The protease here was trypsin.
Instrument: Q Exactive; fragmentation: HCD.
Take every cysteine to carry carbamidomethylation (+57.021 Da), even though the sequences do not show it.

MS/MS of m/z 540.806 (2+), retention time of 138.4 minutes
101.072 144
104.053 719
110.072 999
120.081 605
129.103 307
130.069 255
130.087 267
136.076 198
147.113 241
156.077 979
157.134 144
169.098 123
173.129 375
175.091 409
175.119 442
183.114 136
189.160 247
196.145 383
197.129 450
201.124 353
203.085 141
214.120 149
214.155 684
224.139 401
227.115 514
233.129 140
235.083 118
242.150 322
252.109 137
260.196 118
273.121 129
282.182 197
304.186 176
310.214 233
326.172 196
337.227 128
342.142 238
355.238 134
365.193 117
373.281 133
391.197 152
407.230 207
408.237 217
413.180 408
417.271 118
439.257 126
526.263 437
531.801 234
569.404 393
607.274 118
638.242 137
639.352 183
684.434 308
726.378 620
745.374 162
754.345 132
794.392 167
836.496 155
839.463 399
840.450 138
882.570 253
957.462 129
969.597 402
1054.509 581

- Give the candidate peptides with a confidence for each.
  * QLISLLADAH (99%)

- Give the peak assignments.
  156.077 is y1, 227.115 is y2, 342.142 is y3, 413.180 is y4, 526.263 is y5, 639.352 is y6, 726.378 is y7, 839.463 is y8, 242.150 is b2, 355.238 is b3, 224.139 is b2-H2O, 337.227 is b3-H2O, 836.496 is b8-H2O, 101.072 is a1, 214.155 is a2, 531.801 is prec-H2O++, 110.072 is imm. H

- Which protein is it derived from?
  B-TFIID TATA-box binding protein associated factor 1 (BTAF1, A0A1D5P1T4, Gallus gallus), residues 773 to 782.